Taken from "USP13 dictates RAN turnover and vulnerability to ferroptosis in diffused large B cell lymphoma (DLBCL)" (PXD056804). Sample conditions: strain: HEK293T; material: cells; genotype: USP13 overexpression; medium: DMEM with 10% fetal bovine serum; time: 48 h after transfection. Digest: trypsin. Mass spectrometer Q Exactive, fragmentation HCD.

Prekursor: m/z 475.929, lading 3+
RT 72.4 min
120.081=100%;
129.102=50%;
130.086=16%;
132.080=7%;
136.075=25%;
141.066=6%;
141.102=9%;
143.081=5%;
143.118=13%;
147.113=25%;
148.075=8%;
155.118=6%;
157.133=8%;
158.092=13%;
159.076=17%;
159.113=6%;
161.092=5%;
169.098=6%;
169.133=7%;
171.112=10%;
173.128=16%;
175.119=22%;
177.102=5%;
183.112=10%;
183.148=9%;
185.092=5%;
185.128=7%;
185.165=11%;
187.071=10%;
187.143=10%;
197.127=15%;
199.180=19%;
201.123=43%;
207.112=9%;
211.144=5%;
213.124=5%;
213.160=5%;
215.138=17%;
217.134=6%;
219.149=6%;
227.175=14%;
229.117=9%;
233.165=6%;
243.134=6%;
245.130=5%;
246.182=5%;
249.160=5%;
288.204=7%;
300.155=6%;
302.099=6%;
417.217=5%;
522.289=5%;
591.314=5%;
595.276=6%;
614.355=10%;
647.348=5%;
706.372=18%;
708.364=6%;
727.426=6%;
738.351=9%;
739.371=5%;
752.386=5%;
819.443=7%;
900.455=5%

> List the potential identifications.
  LGELLGHPSFQ[Deamidated]VK (confidence 0.95)

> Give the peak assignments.
  120.081 F immonium
  129.102 y1-H2O
  130.086 y1-NH3
  143.118 a2
  147.113 y1
  171.112 b2
  246.182 y2
  300.155 b3
  522.289 y4
  591.314 y5-H2O
  706.372 y6
  900.455 y8

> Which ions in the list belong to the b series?
b2 and b3.

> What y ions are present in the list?
y1, y2, y4, y6 and y8.

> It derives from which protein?
Nucleolar complex protein 4 homolog (NOC4L, Q9BVI4), residues 103 to 115.

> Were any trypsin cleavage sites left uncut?
No missed cleavages.